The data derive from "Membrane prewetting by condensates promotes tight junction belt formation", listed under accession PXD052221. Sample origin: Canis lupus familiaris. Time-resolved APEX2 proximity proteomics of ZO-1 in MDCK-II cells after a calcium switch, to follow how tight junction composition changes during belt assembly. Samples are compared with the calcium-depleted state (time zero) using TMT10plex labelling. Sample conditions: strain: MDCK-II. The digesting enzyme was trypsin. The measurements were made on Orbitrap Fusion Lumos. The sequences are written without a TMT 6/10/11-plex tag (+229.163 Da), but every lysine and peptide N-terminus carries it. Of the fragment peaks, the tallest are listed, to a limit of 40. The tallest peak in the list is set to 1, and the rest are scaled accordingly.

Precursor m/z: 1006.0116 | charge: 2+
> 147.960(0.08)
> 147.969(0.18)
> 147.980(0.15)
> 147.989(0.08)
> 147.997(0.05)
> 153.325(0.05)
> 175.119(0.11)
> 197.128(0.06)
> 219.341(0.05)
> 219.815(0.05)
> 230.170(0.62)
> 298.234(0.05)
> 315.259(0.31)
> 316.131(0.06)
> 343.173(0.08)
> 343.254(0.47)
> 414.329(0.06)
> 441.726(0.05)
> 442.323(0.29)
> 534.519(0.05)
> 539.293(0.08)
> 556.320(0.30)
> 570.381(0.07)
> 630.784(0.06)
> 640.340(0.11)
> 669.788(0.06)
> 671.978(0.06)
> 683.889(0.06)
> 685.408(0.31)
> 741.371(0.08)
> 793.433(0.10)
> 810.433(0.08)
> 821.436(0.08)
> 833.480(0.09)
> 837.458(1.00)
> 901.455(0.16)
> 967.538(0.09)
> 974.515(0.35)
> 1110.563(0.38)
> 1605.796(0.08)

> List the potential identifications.
* IVQDFYDPM[+15.9949]TPVNAR	99%

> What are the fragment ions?
175.119 -> y1; 197.128 -> int PV; 230.170 -> cleaved tag; 315.259 -> a1; 343.173 -> y3-NH3; 343.254 -> b1; 414.329 -> a2; 442.323 -> b2; 539.293 -> y5-NH3; 556.320 -> y5; 570.381 -> b3; 640.340 -> y6-NH3; 685.408 -> b4; 837.458 -> y8-CH4SO; 901.455 -> y8; 1110.563 -> b7

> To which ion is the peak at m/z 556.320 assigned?
m/z 556.320 corresponds to y5, i.e. the last 5 residues (PVNAR), charge 1+.

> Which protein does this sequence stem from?
Claudin (A0A8C0NNY9), residues 144 to 158 (shared; other genes: 1).